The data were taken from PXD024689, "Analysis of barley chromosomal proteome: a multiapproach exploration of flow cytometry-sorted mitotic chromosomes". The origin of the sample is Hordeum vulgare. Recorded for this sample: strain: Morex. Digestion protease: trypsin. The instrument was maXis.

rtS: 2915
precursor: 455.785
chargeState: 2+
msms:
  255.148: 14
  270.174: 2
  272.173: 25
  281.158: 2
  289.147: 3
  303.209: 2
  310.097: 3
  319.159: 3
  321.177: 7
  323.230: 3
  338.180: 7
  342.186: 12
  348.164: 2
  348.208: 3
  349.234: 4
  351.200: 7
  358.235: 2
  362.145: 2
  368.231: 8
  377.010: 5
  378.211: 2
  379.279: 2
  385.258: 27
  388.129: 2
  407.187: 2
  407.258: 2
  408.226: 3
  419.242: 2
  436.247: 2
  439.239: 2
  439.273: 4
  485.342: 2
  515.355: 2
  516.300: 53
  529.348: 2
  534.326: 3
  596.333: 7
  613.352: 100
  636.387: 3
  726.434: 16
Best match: ALLPMLPR [very high, 99%]
Elemental formula: C42H75N11O9S; Theoretical neutral mass: 909.5470 Da; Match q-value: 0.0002; From protein: Ribosomal L1 domain-containing protein 1 (LOC123449905, A0A8I6X9M2); Protein positions: 150-157; Organism: Hordeum vulgare; Neutral mass: 909.555 Da
Fragment annotation: 272.173 -> y2 | 385.258 -> y3 | 516.300 -> y4 | 613.352 -> y5 | 726.434 -> y6 | 255.148 -> y2-17 | 368.231 -> y3-17 | 342.186 -> internal LPM | 439.239 -> internal PMLP